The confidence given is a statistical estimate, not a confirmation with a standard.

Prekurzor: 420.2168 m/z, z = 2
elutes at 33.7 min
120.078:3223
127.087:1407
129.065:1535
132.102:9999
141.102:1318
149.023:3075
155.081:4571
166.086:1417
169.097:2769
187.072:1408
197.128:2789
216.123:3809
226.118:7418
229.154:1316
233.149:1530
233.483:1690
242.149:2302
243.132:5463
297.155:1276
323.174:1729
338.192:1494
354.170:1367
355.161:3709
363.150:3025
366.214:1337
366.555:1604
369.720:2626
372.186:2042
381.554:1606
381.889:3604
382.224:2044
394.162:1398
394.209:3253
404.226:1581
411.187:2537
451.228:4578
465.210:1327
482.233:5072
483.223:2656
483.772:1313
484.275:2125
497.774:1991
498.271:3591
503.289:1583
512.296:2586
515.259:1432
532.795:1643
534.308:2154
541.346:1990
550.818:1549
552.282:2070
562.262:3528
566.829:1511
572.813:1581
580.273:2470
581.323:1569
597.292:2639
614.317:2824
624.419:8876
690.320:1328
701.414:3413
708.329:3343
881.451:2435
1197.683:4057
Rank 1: GPAPAGEQL
Estimated confidence: 98%
Modifications: none; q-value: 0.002; Species: Homo sapiens
Fragment ions: {"132.102": "y1", "614.317": "y6", "155.081": "b2", "226.118": "b3", "323.174": "b4", "394.209": "b5", "451.228": "b6", "580.273": "b7", "708.329": "b8", "242.149": "y2-H2O", "243.132": "y2-NH3", "597.292": "y6-NH3", "562.262": "b7-H2O", "690.320": "b8-H2O", "127.087": "a2", "366.214": "a5", "297.155": "APAG internal", "355.161": "PAGE internal"}

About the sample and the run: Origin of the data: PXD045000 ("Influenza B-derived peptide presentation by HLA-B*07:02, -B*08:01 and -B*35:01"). Derived from Homo sapiens. Sample conditions: strain: C1R.B*07:02; material: B-lymphoblastoid cells; genotype: transfected with HLA-B*07:02; treatment: uninfected; extract: HLA class I peptides immunopurified with W6/32 antibody; fraction: pool 8. These peptides were analyzed without prior protease digestion. MS/MS acquired on Q Exactive.